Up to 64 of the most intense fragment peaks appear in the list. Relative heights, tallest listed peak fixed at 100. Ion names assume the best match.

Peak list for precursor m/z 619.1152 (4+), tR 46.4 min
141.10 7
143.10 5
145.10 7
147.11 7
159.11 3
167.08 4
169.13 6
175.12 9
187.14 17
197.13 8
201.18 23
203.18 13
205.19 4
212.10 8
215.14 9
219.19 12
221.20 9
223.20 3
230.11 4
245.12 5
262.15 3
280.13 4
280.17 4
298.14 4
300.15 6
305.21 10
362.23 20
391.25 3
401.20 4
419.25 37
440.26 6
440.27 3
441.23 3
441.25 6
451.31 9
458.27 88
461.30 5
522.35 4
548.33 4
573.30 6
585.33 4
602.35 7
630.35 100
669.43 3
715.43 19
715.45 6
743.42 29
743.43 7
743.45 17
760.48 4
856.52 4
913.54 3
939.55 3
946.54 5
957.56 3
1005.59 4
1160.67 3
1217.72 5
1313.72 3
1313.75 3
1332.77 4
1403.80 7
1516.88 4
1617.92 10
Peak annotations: b4 630.35, y4 458.27, b2 419.25, b1 362.23, int. IT-CO 187.14, intact tag 305.21, y12 1617.92, y1 175.12, int. IT 215.14, a4 602.35, y10 1403.80, b5 743.43, y5 573.30, y4-NH3 441.25, int. LAD 300.15, y4-H2O 440.26, y2-NH3 245.12, y8 1217.72, int. TLAD 401.20, y6 1005.59, b6 856.52, int. K(+304.21)D 548.33, y11 1516.88, y9 1332.77, b7-H2O 939.55, y14-H2O 2+ 913.54, y2 262.15, b7 957.56
Peptide matches:
* (+304.21)-GGPNIITLADIVK(+304.21)DPVSR, probability 0.99
Molecular formula: C96[13C]14H189N29[15N]2O32
Mass error: -8.4 ppm
Bond coverage: 14 of 17
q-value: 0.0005
Protein: Casein kinase II subunit alpha (Csnk2a1, Q60737)
Neutral mass: 2472.432 Da

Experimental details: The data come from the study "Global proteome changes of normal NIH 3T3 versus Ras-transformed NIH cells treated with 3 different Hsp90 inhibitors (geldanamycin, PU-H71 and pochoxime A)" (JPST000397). The sample under study is from Mus musculus. Sample details: material: cultured fibroblast cells; time: 24 h treatment; medium: DMEM with 10% fetal bovine serum; mixed in run: normal NIH-3T3 and Ras-transformed NIH-3T3 cells treated with vehicle (DMSO), geldanamycin, PU-H71 or pochoxime A. The peptides come from proteins digested with trypsin. Acquisition instrument: TripleTOF 5600.